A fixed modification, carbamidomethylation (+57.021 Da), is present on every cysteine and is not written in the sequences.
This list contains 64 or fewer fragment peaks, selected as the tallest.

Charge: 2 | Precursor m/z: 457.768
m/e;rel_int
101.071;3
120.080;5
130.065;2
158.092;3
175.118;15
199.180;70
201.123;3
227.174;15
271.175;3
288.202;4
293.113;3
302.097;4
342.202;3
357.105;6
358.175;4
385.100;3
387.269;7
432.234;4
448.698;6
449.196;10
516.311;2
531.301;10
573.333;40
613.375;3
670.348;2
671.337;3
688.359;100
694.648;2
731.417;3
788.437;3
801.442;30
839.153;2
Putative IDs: {"ILDGEVLR": "confident, 99%"}
Explained intensity: 81%
Bonds covered: 7 of 7
Precursor neutral mass: 913.521 Da
Order not fixed by the main ion series: none
Peaks accounted for:
- 158.092: y1-NH3+
- 175.118: y1+
- 199.180: a2+
- 227.174: b2+
- 271.175: y2-NH3+
- 288.202: y2+
- 302.097: DGE internal
- 342.202: b3+
- 387.269: y3+
- 516.311: y4+
- 573.333: y5+
- 670.348: y6-H2O+
- 671.337: y6-NH3+
- 688.359: y6+
- 801.442: y7+

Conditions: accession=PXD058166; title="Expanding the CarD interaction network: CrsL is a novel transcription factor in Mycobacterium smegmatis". The analysed material came from Mycolicibacterium smegmatis. The sample: material: cells; genotype: ApeB-FLAG; treatment: anhydrotetracycline induction; dose: 10 ng/mL anhydrotetracycline; time: stationary phase (24 h); medium: Middlebrook 7H9 with 0.2% glycerol and 0.05% Tween 80; extract: anti-FLAG immunoprecipitation eluate. Proteolysis: trypsin. The fragmentation method was HCD, and the measurements were made on Orbitrap Fusion Lumos.